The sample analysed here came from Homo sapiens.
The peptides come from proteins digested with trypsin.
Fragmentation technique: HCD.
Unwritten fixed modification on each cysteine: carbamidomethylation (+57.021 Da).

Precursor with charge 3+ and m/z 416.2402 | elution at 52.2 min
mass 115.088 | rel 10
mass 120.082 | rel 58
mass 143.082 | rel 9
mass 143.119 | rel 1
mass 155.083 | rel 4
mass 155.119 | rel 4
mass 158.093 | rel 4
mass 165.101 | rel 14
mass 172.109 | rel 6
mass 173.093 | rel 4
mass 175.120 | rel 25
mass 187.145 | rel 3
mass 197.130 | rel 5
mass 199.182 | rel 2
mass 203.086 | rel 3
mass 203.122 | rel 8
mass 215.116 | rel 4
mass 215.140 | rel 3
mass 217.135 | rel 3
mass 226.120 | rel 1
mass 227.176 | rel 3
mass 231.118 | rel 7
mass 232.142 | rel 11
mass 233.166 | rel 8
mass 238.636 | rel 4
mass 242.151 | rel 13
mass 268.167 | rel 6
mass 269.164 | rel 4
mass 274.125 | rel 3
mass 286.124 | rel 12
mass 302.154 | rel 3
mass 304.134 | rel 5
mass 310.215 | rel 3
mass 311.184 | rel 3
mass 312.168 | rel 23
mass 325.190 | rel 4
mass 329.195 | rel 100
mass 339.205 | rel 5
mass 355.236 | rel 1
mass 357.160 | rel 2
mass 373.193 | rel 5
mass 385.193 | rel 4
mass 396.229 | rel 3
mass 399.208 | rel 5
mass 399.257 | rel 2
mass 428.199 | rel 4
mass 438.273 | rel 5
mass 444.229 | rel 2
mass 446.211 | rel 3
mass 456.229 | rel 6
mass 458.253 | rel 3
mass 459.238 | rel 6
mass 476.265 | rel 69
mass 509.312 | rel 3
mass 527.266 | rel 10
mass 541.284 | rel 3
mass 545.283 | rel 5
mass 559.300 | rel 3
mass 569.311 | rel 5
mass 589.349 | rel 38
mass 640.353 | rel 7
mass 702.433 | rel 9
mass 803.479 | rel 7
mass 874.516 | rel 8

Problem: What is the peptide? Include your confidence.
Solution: AAVMATLLFPGR (very high)

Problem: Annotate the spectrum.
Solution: 115.09 is a2, 120.08 is imm(F), 143.08 is b2, 155.08 is int PG, 158.09 is y1-17, 165.10 is y3(2+), 173.09 is int AT, 175.12 is y1, 187.15 is int TL-28, 197.13 is int TL-18, 199.18 is int LL-28, 203.09 is int MA, 203.12 is int VM-28, 215.12 is y2-17, 215.14 is int TL, 227.18 is int LL, 231.12 is int VM, 232.14 is y2, 238.64 is y4(2+), 242.15 is b3, 286.12 is int MAT-18, 302.15 is int AVM, 304.13 is int MAT, 311.18 is y3-18, 312.17 is y3-17, 329.20 is y3, 373.19 is b4, 444.23 is b5, 458.25 is y4-18, 459.24 is y4-17, 476.27 is y4, 527.27 is b6-18, 545.28 is b6, 589.35 is y5, 640.35 is b7-18, 702.43 is y6, 803.48 is y7, 874.52 is y8